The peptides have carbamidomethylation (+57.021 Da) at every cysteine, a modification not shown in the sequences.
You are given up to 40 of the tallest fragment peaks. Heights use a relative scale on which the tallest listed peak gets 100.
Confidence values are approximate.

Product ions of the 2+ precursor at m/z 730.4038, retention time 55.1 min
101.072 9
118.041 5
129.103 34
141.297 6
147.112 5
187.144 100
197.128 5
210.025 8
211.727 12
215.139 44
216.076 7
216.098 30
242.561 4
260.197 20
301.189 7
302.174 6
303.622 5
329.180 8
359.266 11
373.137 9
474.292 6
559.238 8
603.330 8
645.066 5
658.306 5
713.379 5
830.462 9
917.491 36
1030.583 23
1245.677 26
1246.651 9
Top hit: TLSQLSVQEDVKI
Chance of being right: 99%
Modified residues: none
Elemental formula: C63H110N16O23
Calculated monoisotopic mass: 1458.7930 Da
Error: +0.1 ppm
Matched intensity: 75%
Backbone bonds with an ion: 9 of 12
Precursor neutral mass: 1458.793 Da
Annotation:
187.144 → a2
215.139 → b2
917.491 → y8
216.098 → internal SQ
1245.677 → y11
1030.583 → y9
260.197 → y2
359.266 → y3
101.072 → immonium Q
830.462 → y7
373.137 → internal QED
603.330 → y5
329.180 → internal LSQ
474.292 → y4
302.174 → b3
713.379 → y6-18
197.128 → b2-18

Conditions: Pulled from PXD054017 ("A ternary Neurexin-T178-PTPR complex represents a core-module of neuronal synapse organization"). Species listed for the study: Mus musculus and Rattus norvegicus. Sample details: genotype: T178B knockdown (shRNA); treatment: affinity purification with anti-PTPRS; method: Q Exactive HF-X, HCD top25. Cleaved with trypsin.